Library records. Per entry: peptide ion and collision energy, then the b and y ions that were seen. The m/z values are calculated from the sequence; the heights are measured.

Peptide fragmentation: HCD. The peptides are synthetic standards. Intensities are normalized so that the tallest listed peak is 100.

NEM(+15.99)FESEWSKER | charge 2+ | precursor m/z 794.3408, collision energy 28
175.119 33 y1
244.093 48 b2
304.162 20 y2
391.128 72 b3
432.257 13 y3
519.289 44 y4
538.197 19 b4
599.280 4 y9(2+)
667.239 19 b5
672.798 95 y10(2+)
705.368 48 y5
737.319 29 y11(2+)
834.410 27 y6
883.314 5 b7
921.442 100 y7
1050.485 73 y8
1197.553 87 y9
1344.589 20 y10

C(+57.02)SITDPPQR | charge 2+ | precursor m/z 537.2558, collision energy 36
175.119 7 y1
248.070 11 b2
249.145 1 y4(2+)
361.154 3 b3
400.230 4 y3
497.283 100 y4
612.310 2 y5
713.358 4 y6
826.442 4 y7
913.474 2 y8

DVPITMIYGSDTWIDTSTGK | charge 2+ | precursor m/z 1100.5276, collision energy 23
392.214 5 y4
425.239 5 b4
608.289 15 y6
657.328 10 b6
721.373 5 y7
770.412 25 b7
933.475 20 b8
990.496 10 b9
993.480 100 y18(2+)
1008.500 5 y9
1123.527 5 y10
1210.559 15 y11
1267.580 40 y12
1430.643 30 y13
1543.728 10 y14

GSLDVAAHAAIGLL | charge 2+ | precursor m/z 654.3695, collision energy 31
132.102 59 y1
145.061 6 b2
245.186 30 y2
258.145 4 b3
302.207 12 y3
373.172 19 b4
376.190 4 b8(2+)
411.709 7 b9(2+)
415.292 7 y4
447.227 9 b10(2+)
472.240 7 b5
503.769 5 b11(2+)
532.280 7 b12(2+)
543.277 6 b6
614.314 4 b7
694.425 4 y7
751.373 15 b8
765.462 6 y8
822.410 39 b9
836.499 16 y9
893.448 74 b10
1006.532 50 b11
1050.594 12 y11
1063.553 100 b12
1176.637 21 b13

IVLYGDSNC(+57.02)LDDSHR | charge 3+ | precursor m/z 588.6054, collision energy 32
175.119 19 y1
213.160 100 b2
312.178 9 y2
326.244 13 b3
399.210 30 y3
451.693 5 y7(2+)
508.714 7 y8(2+)
514.237 34 y4
552.230 26 y9(2+)
609.744 14 y10(2+)
629.264 61 y5
638.255 75 y11(2+)
719.786 94 y12(2+)
742.348 40 y6
776.328 53 y13(2+)
825.862 5 y14(2+)
902.378 37 y7
1016.421 21 y8
1103.453 25 y9
1218.480 11 y10
1275.502 53 y11
1438.565 8 y12

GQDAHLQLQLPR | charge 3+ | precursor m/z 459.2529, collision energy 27
175.119 11 y1
186.087 25 b2
272.172 34 y2
385.256 38 y3
432.222 4 b8(2+)
502.804 31 y8(2+)
509.210 4 b5
513.314 42 y4
538.322 13 y9(2+)
595.836 100 y10(2+)
622.294 5 b6
626.398 30 y5
750.353 9 b7
754.457 29 y6
863.437 5 b8
867.541 21 y7